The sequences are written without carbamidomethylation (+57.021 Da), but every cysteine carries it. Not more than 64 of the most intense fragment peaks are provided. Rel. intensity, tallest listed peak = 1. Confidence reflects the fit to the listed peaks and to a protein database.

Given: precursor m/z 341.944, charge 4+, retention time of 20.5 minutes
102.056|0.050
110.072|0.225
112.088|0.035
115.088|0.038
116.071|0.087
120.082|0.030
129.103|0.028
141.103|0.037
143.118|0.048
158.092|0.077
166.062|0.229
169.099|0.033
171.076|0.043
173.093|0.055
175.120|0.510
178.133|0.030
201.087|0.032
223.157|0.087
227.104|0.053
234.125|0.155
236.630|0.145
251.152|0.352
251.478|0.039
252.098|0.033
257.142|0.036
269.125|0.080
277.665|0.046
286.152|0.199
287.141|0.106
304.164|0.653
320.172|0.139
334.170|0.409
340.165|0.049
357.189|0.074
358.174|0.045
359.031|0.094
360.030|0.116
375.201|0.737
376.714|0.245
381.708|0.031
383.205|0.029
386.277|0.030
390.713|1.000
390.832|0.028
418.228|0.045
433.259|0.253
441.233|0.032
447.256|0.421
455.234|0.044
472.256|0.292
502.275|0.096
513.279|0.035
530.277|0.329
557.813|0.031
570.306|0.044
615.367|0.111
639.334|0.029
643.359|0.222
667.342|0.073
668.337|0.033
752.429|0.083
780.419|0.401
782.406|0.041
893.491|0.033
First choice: IHFRPELPAER (firm, 99%)
Explained intensity: 66% | Backbone bonds with an ion: 7 of 10 | Organism: Homo sapiens | Residues the ladder does not order: I1-H2, F3-R4, P5-E6
Peak assignments: immonium E = 102.056 | immonium H = 110.072 | immonium R-NH3 = 112.088 | immonium F = 120.082 | internal PA-CO = 141.103 | y1-NH3 = 158.092 | internal PA = 169.099 | internal AE-CO = 173.093 | y1 = 175.120 | internal AE = 201.087 | a2 = 223.157 | internal PE = 227.104 | y4++ = 236.630 | b2 = 251.152 | b4++ = 277.665 | y2-H2O = 286.152 | y2 = 304.164 | y3-H2O = 357.189 | y3-NH3 = 358.174 | y3 = 375.201 | b6-H2O++ = 381.708 | internal RPE = 383.205 | b6++ = 390.713 | b7++ = 447.256 | y4 = 472.256 | internal FRPE = 530.277 | a6 = 752.429 | b6 = 780.419

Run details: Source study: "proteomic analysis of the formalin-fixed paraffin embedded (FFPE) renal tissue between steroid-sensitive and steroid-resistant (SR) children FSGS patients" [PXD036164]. Derived from Homo sapiens. Experimental condition: material: kidney biopsy, formalin-fixed paraffin-embedded; clinical group: focal segmental glomerulosclerosis (children). Protease for the digest: trypsin. Acquisition details: instrument Q Exactive HF, fragmentation HCD.